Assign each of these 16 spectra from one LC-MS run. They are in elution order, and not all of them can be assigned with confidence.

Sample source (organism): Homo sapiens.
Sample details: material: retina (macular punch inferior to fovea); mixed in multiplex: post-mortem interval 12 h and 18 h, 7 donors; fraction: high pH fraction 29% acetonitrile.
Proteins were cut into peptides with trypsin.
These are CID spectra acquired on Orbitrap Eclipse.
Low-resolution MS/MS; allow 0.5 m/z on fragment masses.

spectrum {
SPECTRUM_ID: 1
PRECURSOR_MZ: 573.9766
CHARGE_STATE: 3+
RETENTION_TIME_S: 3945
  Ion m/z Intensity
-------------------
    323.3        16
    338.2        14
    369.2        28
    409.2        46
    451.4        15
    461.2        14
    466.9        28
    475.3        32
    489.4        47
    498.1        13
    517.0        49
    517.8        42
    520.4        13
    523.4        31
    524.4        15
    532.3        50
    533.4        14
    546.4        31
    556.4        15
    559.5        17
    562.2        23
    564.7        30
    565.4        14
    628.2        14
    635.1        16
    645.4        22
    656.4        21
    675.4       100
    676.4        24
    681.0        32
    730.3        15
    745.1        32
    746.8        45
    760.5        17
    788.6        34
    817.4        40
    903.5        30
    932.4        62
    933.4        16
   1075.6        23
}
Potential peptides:
  [TMTpro]-ALWLDGDLYHGR, 99%
Molecular formula: C73[13C]7H119N19[15N]2O21
Error: +0.9 ppm
Order not fixed by the main ion series: A1-L2, G6-D7, G11-R12
Peak annotations: 675.4 b3 | 932.4 y8 | 532.3 y4 | 489.4 b2 | 409.2 y7++ | 817.4 y7 | 788.6 b4 | 745.1 b10++ | 523.4 y9++ | 903.5 b5 | 369.2 y3 | 466.9 y8++ | 1075.6 b7 | 645.4 y5 | 760.5 y6 or a4 | 323.3 y5++ | 933.4 y8 isotope | 338.2 b3++ | 533.4 y4 isotope

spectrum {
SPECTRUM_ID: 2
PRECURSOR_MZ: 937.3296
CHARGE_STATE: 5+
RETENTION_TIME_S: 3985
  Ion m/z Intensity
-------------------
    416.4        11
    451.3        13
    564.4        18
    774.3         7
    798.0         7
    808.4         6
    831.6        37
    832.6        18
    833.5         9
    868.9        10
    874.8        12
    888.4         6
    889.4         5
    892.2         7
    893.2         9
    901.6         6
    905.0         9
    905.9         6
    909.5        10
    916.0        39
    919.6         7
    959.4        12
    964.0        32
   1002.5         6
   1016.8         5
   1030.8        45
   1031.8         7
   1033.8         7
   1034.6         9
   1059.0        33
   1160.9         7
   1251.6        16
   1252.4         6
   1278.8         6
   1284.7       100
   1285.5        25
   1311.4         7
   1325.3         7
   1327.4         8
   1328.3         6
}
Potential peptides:
  [TMTpro]-ESLAQPVSDSSK[TMTpro]TQGPVATEPDK[TMTpro]DQGSVVPGLLK[TMTpro] at M+1, 90%
Molecular formula: C180[13C]28H346N44[15N]8O67
Order not fixed by the main ion series: E1-K12, T13-V17, A18-E20, P21-V29, P30-L32
Peak annotations: 1284.7 b29+++ | 831.6 y5 | 832.6 y5 isotope | 564.4 y2 | 1251.6 y28+++ or b28+++ | 451.3 y1 | 416.4 y5++ | 1160.9 b17++ | 919.6 b12++ | 1311.4 b20++

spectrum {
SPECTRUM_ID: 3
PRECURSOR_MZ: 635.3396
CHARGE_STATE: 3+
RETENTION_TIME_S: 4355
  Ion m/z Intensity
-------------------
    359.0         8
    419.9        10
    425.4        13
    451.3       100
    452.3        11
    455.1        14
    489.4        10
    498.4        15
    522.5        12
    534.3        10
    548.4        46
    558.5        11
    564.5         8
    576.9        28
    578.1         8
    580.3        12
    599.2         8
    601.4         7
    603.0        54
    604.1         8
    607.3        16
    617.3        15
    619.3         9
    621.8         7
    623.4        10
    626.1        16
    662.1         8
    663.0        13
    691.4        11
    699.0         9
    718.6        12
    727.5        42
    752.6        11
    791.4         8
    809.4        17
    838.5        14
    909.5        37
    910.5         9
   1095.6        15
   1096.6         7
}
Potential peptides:
  [TMTpro]-DGTLFAWGN[Deamidated]GEK[TMTpro], 98%
Molecular formula: C74[13C]14H132N16[15N]4O26
Error: -0.2 ppm
Order not fixed by the main ion series: D1-L4, N9-G10
Peak annotations: 451.3 y1 | 548.4 b7++ | 727.5 b11++ | 909.5 b6 | 576.9 b8++ | 809.4 y5 | 607.3 y8++ | 1095.6 b7 | 498.4 y6++ | 838.5 b5 | 663.0 b10++ | 718.6 b11-H2O++ | 580.3 y2 | 452.3 y1 isotope | 691.4 b4 | 752.6 y4 | 489.4 y6-H2O++ | 419.9 b5++ | 619.3 y3-H2O | 910.5 b6 isotope | 791.4 y5-H2O | 1096.6 b7 isotope

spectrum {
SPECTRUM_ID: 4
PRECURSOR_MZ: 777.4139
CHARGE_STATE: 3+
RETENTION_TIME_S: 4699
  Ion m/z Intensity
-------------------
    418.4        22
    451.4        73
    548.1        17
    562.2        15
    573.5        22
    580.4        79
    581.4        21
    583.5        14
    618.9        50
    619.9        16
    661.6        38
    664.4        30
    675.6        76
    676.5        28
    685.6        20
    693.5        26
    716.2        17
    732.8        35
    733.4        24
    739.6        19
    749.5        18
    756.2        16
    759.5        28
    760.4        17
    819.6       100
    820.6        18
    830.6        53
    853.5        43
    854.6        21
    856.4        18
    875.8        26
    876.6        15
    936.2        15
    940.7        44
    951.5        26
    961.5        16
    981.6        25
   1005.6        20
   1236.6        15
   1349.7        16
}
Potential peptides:
  [TMTpro]-IGN[Deamidated]GGSTLC[Carbamidomethyl]ALQC[Carbamidomethyl]LEK[TMTpro], 85%
Molecular formula: C86[13C]14H170N22[15N]4O32S2
Error: -2.9 ppm
Order not fixed by the main ion series: G2-L8, C9-A10
Peak annotations: 819.6 b13++ | 580.4 y2 | 675.6 b11++ | 451.4 y1 | 618.9 b10++ | 940.7 b15++ | 853.5 y4 | 693.5 y3 | 981.6 y5 | 418.4 b1 | 573.5 b3-NH3 | 854.6 y4 isotope | 581.4 y2 isotope | 1005.6 b8 | 739.6 b12++ | 548.1 y6++ | 1349.7 b11 | 1236.6 b10 | 583.5 b9++ or y7++

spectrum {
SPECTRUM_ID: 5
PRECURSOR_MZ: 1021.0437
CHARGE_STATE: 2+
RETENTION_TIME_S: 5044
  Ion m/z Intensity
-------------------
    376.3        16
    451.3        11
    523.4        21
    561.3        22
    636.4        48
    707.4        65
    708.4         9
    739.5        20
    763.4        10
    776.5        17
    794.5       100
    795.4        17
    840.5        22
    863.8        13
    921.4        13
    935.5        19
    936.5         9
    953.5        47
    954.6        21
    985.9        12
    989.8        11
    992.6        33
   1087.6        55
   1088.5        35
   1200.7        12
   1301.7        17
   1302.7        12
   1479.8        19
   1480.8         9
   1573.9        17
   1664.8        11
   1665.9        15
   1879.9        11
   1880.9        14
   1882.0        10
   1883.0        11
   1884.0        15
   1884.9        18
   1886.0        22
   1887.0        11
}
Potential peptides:
  [TMTpro]-ASFETLPNISDLC[Carbamidomethyl]LR at M+1, 90%
Molecular formula: C83[13C]7H147N21[15N]2O28S
Order not fixed by the main ion series: S2-E4, P7-I9, S10-D11, L12-R15
Peak annotations: 1087.6 y9 | 953.5 b6 | 1088.5 y9 isotope | 561.3 y4 | 840.5 b5 | 954.6 b6 isotope | 739.5 b4 | 1479.8 b11 | 935.5 b6-H2O | 1301.7 y11 | 376.3 b1 | 1302.7 y11 isotope | 1200.7 y10 | 1664.8 y14 | 763.4 y6 | 936.5 b6-H2O isotope | 1480.8 b11 isotope

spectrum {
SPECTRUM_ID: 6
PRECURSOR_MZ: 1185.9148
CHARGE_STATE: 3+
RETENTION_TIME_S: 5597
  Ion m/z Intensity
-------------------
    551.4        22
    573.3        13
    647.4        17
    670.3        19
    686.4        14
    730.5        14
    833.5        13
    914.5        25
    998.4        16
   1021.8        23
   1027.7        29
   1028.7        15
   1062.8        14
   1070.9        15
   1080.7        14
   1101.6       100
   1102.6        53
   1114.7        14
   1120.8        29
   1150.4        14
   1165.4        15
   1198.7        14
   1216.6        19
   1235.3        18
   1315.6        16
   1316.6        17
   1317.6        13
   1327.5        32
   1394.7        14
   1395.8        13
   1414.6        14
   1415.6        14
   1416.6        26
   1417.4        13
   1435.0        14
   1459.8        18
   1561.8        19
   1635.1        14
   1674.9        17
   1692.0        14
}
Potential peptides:
  [TMTpro]-GVSVGPILSSSASDIFC[Carbamidomethyl]DNEN[Deamidated]GPNFLFHNR, 80%
  [TMTpro]-GVSVGPILSSSASDIFC[Carbamidomethyl]DNENGPN[Deamidated]FLFHNR, 5%
Peak annotations, assuming the first: 1101.6 y9 | 1102.6 y9 isotope | 1027.7 b8 | 914.5 b7 | 551.4 y9++ | 1561.8 b14 | 1216.6 y10 | 1459.8 y12 | 647.4 b4 | 1674.9 b15 | 998.4 y16++ | 1028.7 b8 isotope | 730.5 y12++ | 1114.7 b9 | 1198.7 y10-H2O | 686.4 y5 | 573.3 y4 | 833.5 y6

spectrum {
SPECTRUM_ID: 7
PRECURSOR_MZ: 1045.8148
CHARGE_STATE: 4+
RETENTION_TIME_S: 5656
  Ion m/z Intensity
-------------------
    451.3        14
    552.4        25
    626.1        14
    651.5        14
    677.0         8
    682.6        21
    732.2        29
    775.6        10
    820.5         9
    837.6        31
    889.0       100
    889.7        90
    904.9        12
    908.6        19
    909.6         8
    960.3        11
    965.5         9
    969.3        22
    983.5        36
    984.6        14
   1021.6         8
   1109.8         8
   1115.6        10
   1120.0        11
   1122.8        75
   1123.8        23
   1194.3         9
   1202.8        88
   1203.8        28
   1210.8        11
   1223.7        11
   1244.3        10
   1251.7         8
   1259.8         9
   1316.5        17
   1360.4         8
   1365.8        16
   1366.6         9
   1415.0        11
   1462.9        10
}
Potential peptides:
  [TMTpro]-TELATYPGIIVSNIC[Carbamidomethyl]PGPVQSNIVEN[Deamidated]SLAGEVTK[TMTpro], 40%
  [TMTpro]-TELATYPGIIVSNIC[Carbamidomethyl]PGPVQSN[Deamidated]IVENSLAGEVTK[TMTpro], 35%
Peak annotations, assuming the first: 889.0 b14++ | 1202.8 y20++ | 1122.8 y19++ | 983.5 b6 | 837.6 y5 | 732.2 b11++ | 552.4 y2 | 969.3 b15++ | 682.6 b10++ | 908.6 y6 | 1316.5 y22++ | 651.5 y3 | 451.3 y1 | 984.6 b6 isotope | 1415.0 b24++ | 1223.7 y9 | 1462.9 b11 | 775.6 b12++ | 820.5 b5 | 965.5 b6-H2O | 1251.7 b21++ | 1021.6 y7 | 677.0 y10++ | 909.6 y6 isotope

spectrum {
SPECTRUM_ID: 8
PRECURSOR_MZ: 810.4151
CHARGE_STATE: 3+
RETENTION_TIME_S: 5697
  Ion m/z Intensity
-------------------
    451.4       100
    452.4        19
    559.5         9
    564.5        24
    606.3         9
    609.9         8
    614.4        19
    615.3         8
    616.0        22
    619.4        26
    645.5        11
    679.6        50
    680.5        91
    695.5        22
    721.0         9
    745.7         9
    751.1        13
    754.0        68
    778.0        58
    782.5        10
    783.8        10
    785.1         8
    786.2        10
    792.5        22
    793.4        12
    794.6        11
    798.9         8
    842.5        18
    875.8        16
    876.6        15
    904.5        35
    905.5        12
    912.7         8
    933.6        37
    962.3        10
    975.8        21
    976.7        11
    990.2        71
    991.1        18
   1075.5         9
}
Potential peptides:
  [TMTpro]-SNIWVAGDAAC[Trioxidation]FYDIK[TMTpro], 85%
Molecular formula: C97[13C]14H167N21[15N]4O33S
Error: +0.2 ppm
Order not fixed by the main ion series: S1-I3, W4-V5, A6-A9
Peak annotations: 451.4 y1 | 990.2 b15++ | 679.6 y3 | 933.6 b14++ | 904.5 b5 | 619.4 b3 | 564.5 y2 | 452.4 y1 isotope | 842.5 y4 | 875.8 b13++ | 905.5 b5 isotope | 645.5 b10++ | 606.3 y7++ | 721.0 b11++ | 609.9 b9++

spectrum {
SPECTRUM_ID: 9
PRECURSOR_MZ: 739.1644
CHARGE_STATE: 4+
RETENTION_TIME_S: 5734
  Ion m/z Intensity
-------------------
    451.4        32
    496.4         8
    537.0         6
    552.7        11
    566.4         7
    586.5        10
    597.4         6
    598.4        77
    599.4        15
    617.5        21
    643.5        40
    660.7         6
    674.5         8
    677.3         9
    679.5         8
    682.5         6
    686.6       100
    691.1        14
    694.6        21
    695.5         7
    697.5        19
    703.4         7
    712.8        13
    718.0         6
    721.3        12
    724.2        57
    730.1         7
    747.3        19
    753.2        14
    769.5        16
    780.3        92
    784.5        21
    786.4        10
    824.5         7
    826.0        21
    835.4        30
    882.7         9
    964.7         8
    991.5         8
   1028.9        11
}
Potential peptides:
  [TMTpro]-DNN[Deamidated]GTALLEFDK[TMTpro]ELSVFK[TMTpro], 80%
  [TMTpro]-DN[Deamidated]NGTALLEFDK[TMTpro]ELSVFK[TMTpro], 15%
Peak annotations, assuming the first: 598.4 y2 | 451.4 y1 | 617.5 b9++ or y10+++ | 784.5 y4 | 697.5 y3 | 769.5 y15+++ | 599.4 y2 isotope | 691.1 b10++ | 1028.9 b13++ | 991.5 b7 | 679.5 y3-H2O | 964.7 b12++ | 730.1 y7++

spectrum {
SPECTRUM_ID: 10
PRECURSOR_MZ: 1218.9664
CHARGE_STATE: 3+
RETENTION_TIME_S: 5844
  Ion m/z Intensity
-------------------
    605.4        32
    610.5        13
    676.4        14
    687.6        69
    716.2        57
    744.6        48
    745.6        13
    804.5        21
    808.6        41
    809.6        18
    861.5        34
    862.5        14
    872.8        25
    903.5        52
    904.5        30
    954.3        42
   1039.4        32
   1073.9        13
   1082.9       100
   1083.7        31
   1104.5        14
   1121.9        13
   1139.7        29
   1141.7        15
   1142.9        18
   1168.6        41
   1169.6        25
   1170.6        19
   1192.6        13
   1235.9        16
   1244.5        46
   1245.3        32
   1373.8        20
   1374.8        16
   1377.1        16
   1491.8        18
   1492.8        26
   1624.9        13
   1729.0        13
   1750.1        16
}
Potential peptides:
  [TMTpro]-ELEQVC[Trioxidation]NPIISGLYQGAGGPGPGGFGAQGPK[TMTpro], 85%
Molecular formula: C148[13C]14H254N38[15N]4O51S
Error: +3.5 ppm
Order not fixed by the main ion series: E1-E3, Q4-V5, C6-N7, P8-I10, G12-L13, G16-A17, P20-G21, P22-F25, G26-Q28, G29-K31
Peak annotations: 1082.9 y21++ | 687.6 y12++ | 716.2 y13++ | 903.5 b5 | 744.6 y14++ | 1244.5 y24++ | 954.3 y18++ | 808.6 y16++ | 1168.6 b7 | 861.5 y6 | 605.4 y3 | 1039.4 y20++ | 904.5 b5 isotope | 1169.6 b7 isotope | 872.8 y17++ | 804.5 y5 or b4 | 1373.8 y12 | 1491.8 b10 | 1374.8 y12 isotope | 1377.1 y26++ | 1141.7 b19++ | 676.4 b3 | 862.5 y6 isotope | 610.5 y10++

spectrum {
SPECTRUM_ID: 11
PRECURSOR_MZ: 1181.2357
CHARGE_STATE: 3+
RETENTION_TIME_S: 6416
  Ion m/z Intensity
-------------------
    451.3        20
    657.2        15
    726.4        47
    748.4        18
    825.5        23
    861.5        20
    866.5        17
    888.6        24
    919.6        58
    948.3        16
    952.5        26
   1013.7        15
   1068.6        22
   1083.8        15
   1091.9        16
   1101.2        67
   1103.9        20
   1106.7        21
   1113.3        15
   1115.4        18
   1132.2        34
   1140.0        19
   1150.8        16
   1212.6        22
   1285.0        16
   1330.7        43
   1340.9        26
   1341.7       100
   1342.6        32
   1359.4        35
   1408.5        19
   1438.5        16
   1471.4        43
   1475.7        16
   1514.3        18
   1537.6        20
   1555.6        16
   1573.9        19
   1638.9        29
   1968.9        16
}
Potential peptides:
  [TMTpro]-QWEISDDYPSLQAMGWFN[Deamidated]NEVGSMK[TMTpro], 90%
  [TMTpro]-QWEISDDYPSLQAMGWFNN[Deamidated]EVGSMK[TMTpro], 5%
Molecular formula: C146[13C]14H235N33[15N]4O49S2
Error: +0.7 ppm
Order not fixed by the main ion series: W2-E3, S5-Y8, P9-L11, F17-N18, N19-E20, G22-M24
Peak annotations, assuming the first: 1341.7 b8 | 1101.2 y17++ | 919.6 b13++ | 726.4 y4 | 1330.7 y9 | 1359.4 b20++ | 1342.6 b8 isotope | 1638.9 b11 | 952.5 y14++ | 888.6 y13++ | 825.5 y5 | 1068.6 y7 | 1106.7 b16++ | 861.5 b4 | 451.3 y1 | 1573.9 y11 | 1408.5 b21++ | 748.4 b3 | 1968.9 b14 | 1555.6 y24++ | 1013.7 b15++

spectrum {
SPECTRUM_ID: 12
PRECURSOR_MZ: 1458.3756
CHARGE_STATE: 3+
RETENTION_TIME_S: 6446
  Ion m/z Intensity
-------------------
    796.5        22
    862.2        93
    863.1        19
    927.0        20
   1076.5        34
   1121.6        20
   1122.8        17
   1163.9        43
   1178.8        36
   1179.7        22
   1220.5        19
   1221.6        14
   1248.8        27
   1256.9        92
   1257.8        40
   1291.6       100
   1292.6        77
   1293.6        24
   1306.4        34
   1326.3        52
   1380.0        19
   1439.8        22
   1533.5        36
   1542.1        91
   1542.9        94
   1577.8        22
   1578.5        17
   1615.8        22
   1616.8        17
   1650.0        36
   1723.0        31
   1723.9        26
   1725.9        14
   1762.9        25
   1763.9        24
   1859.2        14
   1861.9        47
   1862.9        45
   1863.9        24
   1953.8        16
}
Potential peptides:
  [TMTpro]-SYDNYEGSAPNLFVWNDMNEPSVFNGPEVTMLK[TMTpro], 90%
Molecular formula: C184[13C]14H292N42[15N]4O61S2
Error: +2.2 ppm
Order not fixed by the main ion series: S1-E6, G7-S8, P10-L12, N16-E20, P21-V23, F24-N25, P27-V29, T30-K33
Peak annotations: 1291.6 b9 | 862.2 y13++ | 1256.9 y19++ | 1542.1 y24++ | 1292.6 b9 isotope | 1326.3 b20++ | 1861.9 b14 | 1862.9 b14 isotope | 1163.9 y18++ | 1178.8 y8 | 1076.5 b6 | 1306.4 y20++ | 1723.0 y13 | 1723.9 y13 isotope | 1762.9 b13 | 1763.9 b13 isotope | 796.5 y4 | 1179.7 y8 isotope | 1439.8 y10 | 1615.8 b12 | 1121.6 y7 | 1380.0 y21++ | 1220.5 b8 | 1122.8 y7 isotope | 1616.8 b12 isotope | 1221.6 b8 isotope

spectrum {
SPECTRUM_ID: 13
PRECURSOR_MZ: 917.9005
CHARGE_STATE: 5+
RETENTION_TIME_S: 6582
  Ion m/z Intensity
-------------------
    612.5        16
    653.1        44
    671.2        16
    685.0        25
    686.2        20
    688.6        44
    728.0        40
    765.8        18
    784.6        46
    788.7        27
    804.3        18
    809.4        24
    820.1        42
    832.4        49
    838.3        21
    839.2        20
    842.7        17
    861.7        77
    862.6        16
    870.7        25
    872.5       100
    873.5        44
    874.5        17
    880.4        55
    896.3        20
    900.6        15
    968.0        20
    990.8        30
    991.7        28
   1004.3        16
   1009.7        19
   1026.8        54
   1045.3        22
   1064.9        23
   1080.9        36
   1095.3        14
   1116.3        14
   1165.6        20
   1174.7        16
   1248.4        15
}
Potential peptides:
  [TMTpro]-QVHDEEVAELLATLQASSQAAAEVDVTVAK[TMTpro]PDLTSALR at M+1, 90%
Molecular formula: C186[13C]14H333N49[15N]4O68
Order not fixed by the main ion series: Q1-E9, L11-A12, L14-A16, S17-Q19, E23-D25, T27-V28, P31-R38
Peak annotations: 872.5 y8 | 1026.8 b16++ | 784.6 b11++ or b4 | 653.1 y9++ | 873.5 y8 isotope | 688.6 y10++ | 820.1 b12++ | 728.0 b10++ | 1080.9 y18++ | 788.7 y12++ | 870.7 b13++ | 1045.3 y17++ | 838.3 y13++ | 1009.7 y16++ | 671.2 b9++ | 1116.3 y19++

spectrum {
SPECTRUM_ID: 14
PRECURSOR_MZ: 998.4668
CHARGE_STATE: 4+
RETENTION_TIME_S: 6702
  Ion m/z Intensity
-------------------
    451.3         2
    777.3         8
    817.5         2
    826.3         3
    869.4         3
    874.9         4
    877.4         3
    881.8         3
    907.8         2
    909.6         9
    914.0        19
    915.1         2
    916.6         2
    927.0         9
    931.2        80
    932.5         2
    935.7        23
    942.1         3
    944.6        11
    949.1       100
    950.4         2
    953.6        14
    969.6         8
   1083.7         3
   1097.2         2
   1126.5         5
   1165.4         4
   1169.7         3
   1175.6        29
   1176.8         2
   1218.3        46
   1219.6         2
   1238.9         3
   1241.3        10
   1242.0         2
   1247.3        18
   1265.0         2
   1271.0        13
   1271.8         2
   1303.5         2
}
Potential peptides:
  [TMTpro]-EALDVIVSLLEEHGQGGNYFEDANSC[Carbamidomethyl]HSFQSAY, 85%
Molecular formula: C168[13C]7H257N43[15N]2O60S
Error: +1.1 ppm
Order not fixed by the main ion series: E1-L9, L10-Q15, G16-N18, E21-F29
Peak annotations: 1218.3 b30+++ | 1175.6 b29+++ | 1247.3 b31+++ | 1271.0 b32+++ | 1241.3 b31-H2O+++ or b31-NH3+++ | 969.6 b15++ | 1165.4 b19++ | 1083.7 b18++ | 1238.9 b20++ | 916.6 y24+++

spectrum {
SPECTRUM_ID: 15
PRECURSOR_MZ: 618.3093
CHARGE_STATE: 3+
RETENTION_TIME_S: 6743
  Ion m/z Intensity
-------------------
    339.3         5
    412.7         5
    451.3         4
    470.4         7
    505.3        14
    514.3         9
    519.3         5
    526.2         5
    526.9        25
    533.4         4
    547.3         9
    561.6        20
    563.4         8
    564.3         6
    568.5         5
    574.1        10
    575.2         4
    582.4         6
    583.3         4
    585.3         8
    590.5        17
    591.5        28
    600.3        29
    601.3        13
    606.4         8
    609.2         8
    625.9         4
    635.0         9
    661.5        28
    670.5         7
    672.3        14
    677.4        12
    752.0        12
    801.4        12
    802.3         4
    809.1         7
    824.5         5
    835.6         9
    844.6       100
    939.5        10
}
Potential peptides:
  [TMTpro]-QMLFDLESAYNAF, 90%
Molecular formula: C79[13C]7H126N16[15N]2O25S
Error: +1.2 ppm
Order not fixed by the main ion series: Q1-M2
Peak annotations: 844.6 b12++ | 591.5 b7++ | 661.5 b9-H2O++ | 526.9 b6++ | 672.3 y6 | 677.4 b3 | 752.0 b10++ | 801.4 y7 | 939.5 b5 | 514.3 y4 | 547.3 b2-NH3 | 835.6 b12-H2O++ | 635.0 b8++ | 585.3 y5 | 809.1 b11++ | 670.5 b9++ | 564.3 b2 | 582.4 b7-H2O++ | 824.5 b4 | 625.9 b8-H2O++ | 802.3 y7 isotope

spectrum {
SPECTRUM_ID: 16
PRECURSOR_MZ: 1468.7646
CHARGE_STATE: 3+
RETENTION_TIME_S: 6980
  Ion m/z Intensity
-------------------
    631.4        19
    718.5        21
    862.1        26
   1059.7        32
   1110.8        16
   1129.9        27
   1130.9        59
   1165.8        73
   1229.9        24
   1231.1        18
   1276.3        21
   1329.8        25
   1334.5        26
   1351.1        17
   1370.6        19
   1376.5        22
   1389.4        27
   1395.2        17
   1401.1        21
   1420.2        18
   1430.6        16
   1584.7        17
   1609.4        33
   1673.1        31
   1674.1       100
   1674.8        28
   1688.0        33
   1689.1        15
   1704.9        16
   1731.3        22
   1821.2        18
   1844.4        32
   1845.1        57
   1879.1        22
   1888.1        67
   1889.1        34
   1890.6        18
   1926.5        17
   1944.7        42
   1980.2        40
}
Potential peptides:
  [TMTpro]-AAALSPEDETWEVLEEAPPPVFPLRPGGLPGLC[Carbamidomethyl]EWLR at M+1, 60%
Peak annotations: 1059.7 b8 | 1673.1 y29++ | 1129.9 y20++ | 1229.9 y22++ | 718.5 b5 | 631.4 b4 | 1821.2 b32++ | 1351.1 y24++